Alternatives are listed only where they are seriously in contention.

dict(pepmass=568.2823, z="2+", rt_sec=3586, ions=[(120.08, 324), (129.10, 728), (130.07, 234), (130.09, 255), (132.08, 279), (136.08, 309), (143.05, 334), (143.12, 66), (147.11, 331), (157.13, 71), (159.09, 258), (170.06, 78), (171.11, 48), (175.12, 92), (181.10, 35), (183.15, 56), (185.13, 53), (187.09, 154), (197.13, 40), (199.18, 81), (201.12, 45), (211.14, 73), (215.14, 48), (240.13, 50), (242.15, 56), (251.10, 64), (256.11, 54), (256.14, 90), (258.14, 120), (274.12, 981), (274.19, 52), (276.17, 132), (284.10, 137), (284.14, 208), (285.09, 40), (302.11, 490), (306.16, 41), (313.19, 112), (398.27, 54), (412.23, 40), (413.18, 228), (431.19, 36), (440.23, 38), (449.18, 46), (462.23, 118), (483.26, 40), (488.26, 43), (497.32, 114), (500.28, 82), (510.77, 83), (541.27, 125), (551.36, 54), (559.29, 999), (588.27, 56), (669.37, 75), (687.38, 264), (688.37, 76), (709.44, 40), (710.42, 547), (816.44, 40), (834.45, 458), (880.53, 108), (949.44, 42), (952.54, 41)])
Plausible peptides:
1. DWFKPWEK, 99%
Elemental formula: C57H74N12O13
Error: +0.2 ppm
Cleavages seen: 6 of 7
Observed mass: 1134.550 Da
Peptide ends: one end was not made by the enzyme
Order not shown by the fragments: W6-E7
Matched peaks: y1 (147.11), y3 (462.23), y4 (559.29), y5 (687.38), y6 (834.45), y7^2+ (510.77), b2 (302.11), b3 (449.18), y1-H2O (129.10), y1-NH3 (130.09), y2-H2O (258.14), y4-H2O (541.27), y5-H2O (669.37), y6-H2O (816.44), b2-H2O (284.10), a2 (274.12), int(PW-CO) (256.14), int(PW) (284.14), int(KPW) (412.23), int(PWE) (413.18), imm(F) (120.08), imm(W) (159.09)

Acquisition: Conditions of this sample: organism: Metallosphaera javensis and Candidatus Micrarchaeota ARM-1; material: whole cells; treatment: co-culture with symbiont ARM-1. The proteins underwent trypsin digestion. The mass spectrometer used was Orbitrap Exploris 480, with HCD as the fragmentation method.